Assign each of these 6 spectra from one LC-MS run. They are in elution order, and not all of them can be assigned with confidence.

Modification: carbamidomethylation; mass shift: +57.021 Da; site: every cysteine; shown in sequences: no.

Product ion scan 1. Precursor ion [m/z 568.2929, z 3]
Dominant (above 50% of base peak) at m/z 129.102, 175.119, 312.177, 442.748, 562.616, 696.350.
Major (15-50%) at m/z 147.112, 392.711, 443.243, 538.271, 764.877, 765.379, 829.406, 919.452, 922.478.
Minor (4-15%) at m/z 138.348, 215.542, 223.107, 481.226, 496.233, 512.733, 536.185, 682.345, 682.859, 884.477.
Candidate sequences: unknown

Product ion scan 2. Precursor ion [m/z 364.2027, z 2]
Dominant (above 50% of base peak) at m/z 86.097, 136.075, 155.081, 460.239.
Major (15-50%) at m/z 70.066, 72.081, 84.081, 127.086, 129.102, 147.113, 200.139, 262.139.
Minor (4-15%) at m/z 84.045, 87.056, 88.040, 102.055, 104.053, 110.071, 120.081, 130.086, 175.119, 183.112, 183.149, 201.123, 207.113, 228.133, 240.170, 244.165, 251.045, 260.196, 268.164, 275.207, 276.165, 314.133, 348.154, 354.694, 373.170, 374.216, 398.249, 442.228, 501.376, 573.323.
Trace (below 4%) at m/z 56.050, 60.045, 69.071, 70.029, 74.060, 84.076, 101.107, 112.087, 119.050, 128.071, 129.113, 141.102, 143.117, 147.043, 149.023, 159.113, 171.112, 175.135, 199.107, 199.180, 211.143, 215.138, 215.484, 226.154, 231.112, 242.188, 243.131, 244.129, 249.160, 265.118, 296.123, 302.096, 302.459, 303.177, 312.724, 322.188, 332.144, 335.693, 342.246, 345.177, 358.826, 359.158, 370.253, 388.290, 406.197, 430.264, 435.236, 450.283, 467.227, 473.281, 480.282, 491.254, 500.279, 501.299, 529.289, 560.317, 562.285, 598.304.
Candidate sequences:
1. GPIPTDK - 0.60
2. something else - 0.40
Interpreted peaks:
155.081: b2
86.097: Imm-L/I
460.239: y4
127.086: a2
129.102: y1-H2O
84.081: Imm-K-NH3
147.113: y1
70.066: Imm-P
262.139: y2
240.170: a3
130.086: y1-NH3
442.228: y4-H2O
573.323: y5
88.040: Imm-D
314.133: PTD internal
268.164: b3
183.149: PI-CO internal
199.107: PT internal
211.143: PI internal
171.112: PT-CO internal
74.060: Imm-T
296.123: PTD-H2O internal
335.693: y6++
345.177: y3-H2O
244.129: y2-H2O
101.107: Imm-K

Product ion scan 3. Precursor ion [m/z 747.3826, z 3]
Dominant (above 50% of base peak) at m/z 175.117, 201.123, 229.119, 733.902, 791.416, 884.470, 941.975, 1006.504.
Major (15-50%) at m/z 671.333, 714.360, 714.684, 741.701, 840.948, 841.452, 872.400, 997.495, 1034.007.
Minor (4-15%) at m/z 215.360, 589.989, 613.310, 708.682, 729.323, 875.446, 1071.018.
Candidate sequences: unassigned

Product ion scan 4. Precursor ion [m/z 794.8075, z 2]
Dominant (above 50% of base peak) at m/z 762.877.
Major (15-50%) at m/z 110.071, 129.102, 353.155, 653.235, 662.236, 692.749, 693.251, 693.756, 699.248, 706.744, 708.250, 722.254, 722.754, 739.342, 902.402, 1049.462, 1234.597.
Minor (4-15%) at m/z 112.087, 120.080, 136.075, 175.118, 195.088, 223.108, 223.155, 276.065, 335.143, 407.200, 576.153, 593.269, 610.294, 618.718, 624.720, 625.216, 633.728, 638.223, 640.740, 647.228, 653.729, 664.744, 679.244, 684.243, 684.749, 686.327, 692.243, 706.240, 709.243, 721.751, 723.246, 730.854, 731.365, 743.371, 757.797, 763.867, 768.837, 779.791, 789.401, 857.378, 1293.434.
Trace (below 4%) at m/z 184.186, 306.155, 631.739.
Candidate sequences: not identified

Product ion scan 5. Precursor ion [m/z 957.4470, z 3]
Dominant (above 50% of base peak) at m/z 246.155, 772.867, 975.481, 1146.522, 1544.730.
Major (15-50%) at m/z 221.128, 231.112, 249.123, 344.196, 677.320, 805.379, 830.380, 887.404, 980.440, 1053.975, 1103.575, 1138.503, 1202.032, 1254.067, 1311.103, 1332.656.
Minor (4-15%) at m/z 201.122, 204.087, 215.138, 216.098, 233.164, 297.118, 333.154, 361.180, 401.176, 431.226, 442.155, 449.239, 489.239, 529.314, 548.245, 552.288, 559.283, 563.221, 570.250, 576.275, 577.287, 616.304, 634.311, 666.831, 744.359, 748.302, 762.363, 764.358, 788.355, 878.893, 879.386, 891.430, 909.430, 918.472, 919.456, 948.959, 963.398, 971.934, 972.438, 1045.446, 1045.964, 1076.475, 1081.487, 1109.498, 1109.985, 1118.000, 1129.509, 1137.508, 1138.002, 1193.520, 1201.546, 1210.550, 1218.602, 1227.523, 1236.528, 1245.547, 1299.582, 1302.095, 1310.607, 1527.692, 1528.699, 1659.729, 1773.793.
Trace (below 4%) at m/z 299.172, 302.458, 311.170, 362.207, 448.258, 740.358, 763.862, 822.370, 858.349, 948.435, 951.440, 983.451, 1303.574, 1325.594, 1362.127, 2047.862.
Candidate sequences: no confident match

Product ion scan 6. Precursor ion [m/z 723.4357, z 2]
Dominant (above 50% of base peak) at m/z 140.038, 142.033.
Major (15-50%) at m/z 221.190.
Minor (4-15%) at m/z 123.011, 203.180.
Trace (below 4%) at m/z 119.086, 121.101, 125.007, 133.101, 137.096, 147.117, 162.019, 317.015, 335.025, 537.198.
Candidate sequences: no reliable match

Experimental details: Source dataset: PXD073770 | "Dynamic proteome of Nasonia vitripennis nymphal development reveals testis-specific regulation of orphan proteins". Source species: Nasonia vitripennis. The protease used was trypsin. What were the spectra measured on? Q Exactive HF.